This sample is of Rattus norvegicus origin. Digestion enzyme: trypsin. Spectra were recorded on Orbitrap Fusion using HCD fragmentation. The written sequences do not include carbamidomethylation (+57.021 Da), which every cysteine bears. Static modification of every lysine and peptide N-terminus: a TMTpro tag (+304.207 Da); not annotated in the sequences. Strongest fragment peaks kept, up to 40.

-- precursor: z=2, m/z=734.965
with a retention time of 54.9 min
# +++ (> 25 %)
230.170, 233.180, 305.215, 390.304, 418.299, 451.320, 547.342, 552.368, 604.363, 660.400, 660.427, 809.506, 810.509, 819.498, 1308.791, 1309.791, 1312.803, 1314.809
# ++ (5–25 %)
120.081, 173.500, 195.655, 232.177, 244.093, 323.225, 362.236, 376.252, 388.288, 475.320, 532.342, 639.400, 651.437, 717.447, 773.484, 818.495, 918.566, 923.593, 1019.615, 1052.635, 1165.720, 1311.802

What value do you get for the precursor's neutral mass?
1467.915 Da [(m/z − 1.00728) × 2].

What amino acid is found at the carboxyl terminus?
K (lysine).

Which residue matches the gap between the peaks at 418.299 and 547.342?
The step is 129.043; glutamate (E) has residue mass 129.043 and matches it.

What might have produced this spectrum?
LELGTVTK (99%)

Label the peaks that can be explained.
305.215 is whole tag, 390.304 is a1, 418.299 is b1, 451.320 is y1, 547.342 is b2, 552.368 is y2, 651.437 is y3, 660.427 is b3, 717.447 is b4, 809.506 is y5, 810.509 is y5 isotope, 818.495 is b5

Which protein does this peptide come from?
Arpin (Arpin, A0A8I5ZPJ3), residues 180 to 187.

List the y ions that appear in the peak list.
y1, y2, y3 and y5.

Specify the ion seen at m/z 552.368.
Peak at m/z 552.368, assigned y2: the last 2 residues (TK), charge 1+.

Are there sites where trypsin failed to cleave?
Missed cleavages: none.